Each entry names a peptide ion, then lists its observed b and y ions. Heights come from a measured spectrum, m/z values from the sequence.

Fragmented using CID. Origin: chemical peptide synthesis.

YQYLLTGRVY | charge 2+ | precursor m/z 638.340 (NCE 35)
182.081 2 y1
281.150 7 y2
292.129 27 b2
437.251 5 y3
455.193 22 b3
492.779 2 y8^2
494.272 35 y4
498.269 29 b8^2
547.803 100 b9^2
556.809 4 y9^2
568.277 18 b4
595.320 47 y5
681.361 25 b5
708.404 58 y6
782.408 16 b6
821.488 27 y7
839.430 5 b7
984.551 75 y8
995.531 29 b8
1094.599 25 b9

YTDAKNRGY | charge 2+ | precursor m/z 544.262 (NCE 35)
265.118 7 b2
290.142 1 b5^2
319.174 5 y5^2
354.693 37 y6^2
380.145 18 b3
395.204 8 y3
412.206 46 y7^2
425.214 14 b7^2
451.182 12 b4
453.725 24 b8^2
462.730 100 y8^2
509.247 58 y4
579.277 4 b5
637.342 42 y5
693.320 1 b6
708.379 71 y6
823.406 35 y7
906.443 1 b8
924.453 5 y8

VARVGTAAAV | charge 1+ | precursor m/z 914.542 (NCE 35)
327.214 3 b3
426.282 2 b4
584.352 2 b6
588.335 1 y7
655.389 4 b7
726.426 6 b8
744.436 7 y8
797.463 21 b9
815.473 100 y9

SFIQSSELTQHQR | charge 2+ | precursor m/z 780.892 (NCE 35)
235.108 7 b2
303.178 22 y2
348.192 11 b3
391.717 1 y6^2
440.236 44 y3
456.238 1 y7^2
476.250 5 b4
499.754 2 y8^2
543.270 6 y9^2
563.282 7 b5
568.295 42 y4
607.300 26 y10^2
629.807 1 b11^2
650.314 3 b6
663.842 67 y11^2
669.343 74 y5
737.376 5 y12^2
892.441 8 b8
911.469 33 y7
993.489 8 b9
998.501 54 y8
1085.533 100 y9
1121.547 5 b10
1213.592 28 y10
1258.606 19 b11
1326.676 4 y11
1386.665 12 b12

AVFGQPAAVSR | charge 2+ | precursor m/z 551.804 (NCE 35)
171.113 2 b2
262.151 10 y2
318.181 7 b3
361.219 8 y3
364.706 2 y7^2
375.203 6 b4
432.257 3 y4
466.751 84 y9^2
503.294 44 y5
516.285 2 y10^2
600.314 100 b6
671.351 3 b7
728.405 11 y7
742.388 7 b8
785.426 23 y8
841.457 11 b9
928.489 1 b10
932.495 20 y9

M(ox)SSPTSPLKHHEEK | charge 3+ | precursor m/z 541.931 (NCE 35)
235.075 25 b2
276.155 12 y2
322.107 5 b3
340.162 9 y5^2
404.209 3 y6^2
405.198 2 y3
509.277 15 y8^2
520.207 5 b5
552.793 5 y9^2
603.317 5 y10^2
651.844 89 y11^2
674.819 28 b12^2
679.316 12 y5
695.360 100 y12^2
739.341 43 b13^2

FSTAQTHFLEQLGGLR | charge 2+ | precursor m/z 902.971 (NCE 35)
288.203 1 y2
345.224 3 y3
402.246 22 y4
407.193 2 b4
515.330 14 y5
517.259 4 b9^2
535.251 4 b5
581.780 2 b10^2
585.325 9 y10^2
636.299 11 b6
643.389 39 y6
699.878 8 y12^2
702.351 2 b12^2
730.862 6 b13^2
735.397 21 y13^2
759.373 2 b14^2
772.431 46 y7
773.358 26 b7
785.920 37 y14^2
815.915 3 b15^2
829.436 15 y15^2
885.515 100 y8
920.426 22 b8
1032.584 80 y9
1033.510 40 b9
1162.553 25 b10
1169.643 94 y10
1270.690 67 y11
1290.611 13 b11
1398.749 15 y12
1403.695 20 b12
1460.717 5 b13
1469.786 4 y13
1517.738 3 b14
1570.834 2 y14
1630.822 7 b15

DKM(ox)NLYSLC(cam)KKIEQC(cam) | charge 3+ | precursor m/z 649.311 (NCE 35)
244.129 11 b2
307.107 7 y2
309.649 5 b5^2
339.168 2 y5^2
391.165 7 b3
403.215 7 y6^2
434.697 5 b7^2
436.150 5 y3
483.231 18 y7^2
491.239 7 b8^2
505.208 11 b4
539.773 16 y8^2
549.234 16 y4
571.254 11 b9^2
583.289 57 y9^2
618.292 48 b5
635.302 61 b10^2
664.820 14 y10^2
677.329 20 y5
699.349 14 b11^2
721.363 16 y11^2
755.891 27 b12^2
778.384 64 y12^2
781.355 18 b6
805.424 25 y6
820.413 80 b13^2
851.902 80 y13^2
868.387 20 b7
884.442 100 b14^2
915.949 7 y14^2
965.454 18 y7
981.471 7 b8
1078.538 5 y8
1165.570 7 y9

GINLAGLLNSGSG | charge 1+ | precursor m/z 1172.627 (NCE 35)
469.277 5 b5
526.298 5 b6
534.252 3 y6
639.382 50 b7
647.336 5 y7
704.357 39 y8
752.466 67 b8
775.394 18 y9
866.509 37 b9
888.479 16 y10
953.541 84 b10
1002.521 29 y11
1010.563 30 b11
1097.595 100 b12
1115.605 1 y12

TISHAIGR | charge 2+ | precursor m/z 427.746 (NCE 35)
175.119 3 y1
215.139 12 b2
232.140 5 y2
277.164 14 y5^2
302.171 4 b3
312.179 6 b6^2
320.680 100 y6^2
345.224 12 y3
377.222 8 y7^2
416.262 29 y4
439.230 3 b4
510.267 5 b5
553.320 14 y5
623.351 4 b6
640.353 77 y6
680.373 2 b7